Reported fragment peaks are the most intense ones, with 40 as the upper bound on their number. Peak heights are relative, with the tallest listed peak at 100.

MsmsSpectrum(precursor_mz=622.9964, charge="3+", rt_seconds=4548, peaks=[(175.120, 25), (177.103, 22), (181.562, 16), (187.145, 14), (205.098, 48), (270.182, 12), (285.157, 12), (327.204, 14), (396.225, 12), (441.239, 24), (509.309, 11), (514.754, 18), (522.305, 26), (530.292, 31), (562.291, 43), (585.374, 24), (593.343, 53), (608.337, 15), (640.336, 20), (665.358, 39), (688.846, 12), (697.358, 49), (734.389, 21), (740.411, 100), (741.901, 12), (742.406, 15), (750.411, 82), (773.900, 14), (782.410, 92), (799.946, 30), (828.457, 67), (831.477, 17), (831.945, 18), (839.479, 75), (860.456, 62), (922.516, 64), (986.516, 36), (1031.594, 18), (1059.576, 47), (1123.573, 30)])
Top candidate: FGVK[+42.0106]NGVHM[+15.9949]VFASFIR - firm
Modified residues: acetylation on K4 and oxidation on M9 | Molecular formula: C87H131N23O21S | Intensity explained: 88% | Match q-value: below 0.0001 | Species: Saccharomyces cerevisiae
Assigned peaks:
mz,ion
175.12,y1+
522.31,y4+
593.34,y5+
740.41,y6+
839.48,y7+
986.52,y8+
1123.57,y9+
562.29,y9++
640.34,y11++
697.36,y12++
782.41,y13++
831.95,y14++
860.46,y15++
205.10,b2+
441.24,b8++
514.75,b9++
922.52,y8-CH4SO+
1059.58,y9-CH4SO+
530.29,y9-CH4SO++
608.34,y11-CH4SO++
665.36,y12-CH4SO++
688.85,y12-NH3++
750.41,y13-CH4SO++
773.90,y13-NH3++
799.95,y14-CH4SO++
828.46,y15-CH4SO++
177.10,a2+
270.18,internal-VK[+42.0106]
285.16,internal-K[+42.0106]N
327.20,internal-GVK[+42.0106]

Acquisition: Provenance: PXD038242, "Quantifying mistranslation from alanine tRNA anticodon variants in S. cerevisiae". Taxonomy: Saccharomyces cerevisiae. The proteins underwent trypsin digestion. Instrument and fragmentation method: Orbitrap Eclipse, HCD.